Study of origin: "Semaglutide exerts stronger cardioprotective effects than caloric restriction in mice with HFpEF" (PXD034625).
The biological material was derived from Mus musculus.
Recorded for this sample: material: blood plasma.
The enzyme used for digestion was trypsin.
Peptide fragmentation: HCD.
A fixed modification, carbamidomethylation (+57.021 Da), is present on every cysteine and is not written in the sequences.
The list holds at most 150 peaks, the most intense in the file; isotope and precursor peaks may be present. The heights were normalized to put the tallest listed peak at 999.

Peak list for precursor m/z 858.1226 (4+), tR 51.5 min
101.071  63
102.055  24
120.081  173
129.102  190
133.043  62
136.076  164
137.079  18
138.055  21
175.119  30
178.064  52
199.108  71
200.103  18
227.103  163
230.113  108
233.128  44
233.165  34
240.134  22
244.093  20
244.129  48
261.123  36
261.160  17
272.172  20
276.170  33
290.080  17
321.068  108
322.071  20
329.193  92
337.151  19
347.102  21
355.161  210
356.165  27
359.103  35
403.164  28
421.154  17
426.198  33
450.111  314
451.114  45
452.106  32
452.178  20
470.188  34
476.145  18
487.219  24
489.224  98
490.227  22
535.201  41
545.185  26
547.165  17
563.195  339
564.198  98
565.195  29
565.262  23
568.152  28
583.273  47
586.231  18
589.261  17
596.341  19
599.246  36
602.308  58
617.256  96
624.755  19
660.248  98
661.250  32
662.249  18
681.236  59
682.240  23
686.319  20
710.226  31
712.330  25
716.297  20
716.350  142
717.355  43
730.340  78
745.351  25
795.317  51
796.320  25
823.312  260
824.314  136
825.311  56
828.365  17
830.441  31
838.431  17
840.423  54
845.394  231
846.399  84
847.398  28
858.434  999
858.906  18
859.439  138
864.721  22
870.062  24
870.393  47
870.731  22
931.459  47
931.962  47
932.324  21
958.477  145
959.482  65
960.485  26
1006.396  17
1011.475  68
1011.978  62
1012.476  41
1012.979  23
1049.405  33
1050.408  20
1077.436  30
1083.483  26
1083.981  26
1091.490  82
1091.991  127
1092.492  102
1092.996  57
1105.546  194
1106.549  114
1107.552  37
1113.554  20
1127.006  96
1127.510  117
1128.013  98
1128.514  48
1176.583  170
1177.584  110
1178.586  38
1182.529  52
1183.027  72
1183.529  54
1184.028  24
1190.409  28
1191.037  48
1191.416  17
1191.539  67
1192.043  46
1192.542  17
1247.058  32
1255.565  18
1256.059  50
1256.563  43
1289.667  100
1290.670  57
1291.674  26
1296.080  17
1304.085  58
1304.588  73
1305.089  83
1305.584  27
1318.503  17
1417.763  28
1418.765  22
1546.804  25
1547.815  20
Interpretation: CCELPYPEQACCGEEEKLAFIENLCGPR (high, 99%)
Elemental formula: C143H221N39O49S5; Monoisotopic mass: 3428.4604 Da; Share of listed intensity explained: 71%; Bond coverage: 25 of 27; Precursor neutral mass: 3428.461 Da
Peak identities:
* 563.195 = b4
* 450.111 = b3
* 823.312 = b6
* 845.394 = y7
* 355.161 = internal-PEQ
* 1105.546 = y9
* 120.081 = immonium F
* 1176.583 = y10
* 136.076 = immonium Y
* 227.103 = internal-PE
* 958.477 = y8
* 716.350 = y6
* 824.314 = b6 isotope
* 1091.991 = y18++ isotope
* 1127.510 = y19++ isotope
* 1106.549 = y9 isotope
* 1177.584 = y10 isotope
* 321.068 = b2
* 1092.492 = y18++ 2nd isotope
* 1289.667 = y11
* 489.224 = y4
* 660.248 = b5
* 1128.013 = y19++ 2nd isotope
* 564.198 = b4 isotope
* 1127.006 = y19++
* 329.193 = y3
* 846.399 = y7 isotope
* 1305.089 = y22++ 2nd isotope
* 1091.490 = y18++
* 1304.588 = y22++ isotope
* 1183.027 = y20-NH3++ isotope
* 199.108 = internal-PE-CO
* 1011.475 = y17++
* 1191.539 = y20++ isotope
* 959.482 = y8 isotope
* 101.071 = immonium Q
* 1011.978 = y17++ isotope
* 133.043 = a1
* 602.308 = y5
* 1304.085 = y22++
* 1290.670 = y11 isotope
* 1092.996 = y18++ 3rd isotope
* 825.311 = b6 2nd isotope
* 1183.529 = y20-NH3++ 2nd isotope
* 1182.529 = y20-NH3++
* 795.317 = a6
* 1256.059 = y21++ isotope
* 1128.514 = y19++ 3rd isotope
* 1191.037 = y20++
* 931.962 = y16++ isotope
* 931.459 = y16++
* 1192.043 = y20++ 2nd isotope
* 451.114 = b3 isotope
* 233.128 = internal-PY-CO
* 717.355 = y6 isotope
* 1256.563 = y21++ 2nd isotope
* 535.201 = a4
* 1012.476 = y17++ 2nd isotope
* 1178.586 = y10 2nd isotope
* 1107.552 = y9 2nd isotope
* 261.123 = internal-PY
* 233.165 = internal-FI-CO
* 1049.405 = b8
* 426.198 = internal-PEQA
* 661.250 = b5 isotope
* 175.119 = y1
* 403.164 = internal-CEL
* 1417.763 = y12
* 847.398 = y7 2nd isotope
* 356.165 = internal-PEQ isotope
* 1305.584 = y22++ 3rd isotope
* 545.185 = b4-H2O
* 1291.674 = y11 2nd isotope
* 960.485 = y8 2nd isotope
* 796.320 = a6 isotope
* 1546.804 = y13
* 1184.028 = y20-NH3++ 3rd isotope
* 102.055 = immonium E
* 487.219 = internal-PYPE
* 1012.979 = y17++ 3rd isotope
* 1418.765 = y12 isotope
* 490.227 = y4 isotope
* 347.102 = internal-CGE
* 686.319 = internal-PYPEQA
* 272.172 = y2
* 1050.408 = b8 isotope
* 1547.815 = y13 isotope
* 244.093 = internal-EN
* 322.071 = b2 isotope
* 337.151 = internal-PEQ-H2O
* 1255.565 = y21++
* 200.103 = internal-QA
* 586.231 = internal-PEQAC
* 476.145 = internal-CGEE
* 662.249 = b5 2nd isotope
* 137.079 = immonium Y isotope
* 290.080 = internal-CE
* 828.365 = y7-NH3
* 1192.542 = y20++ 3rd isotope
* 838.431 = y14++
* 261.160 = internal-FI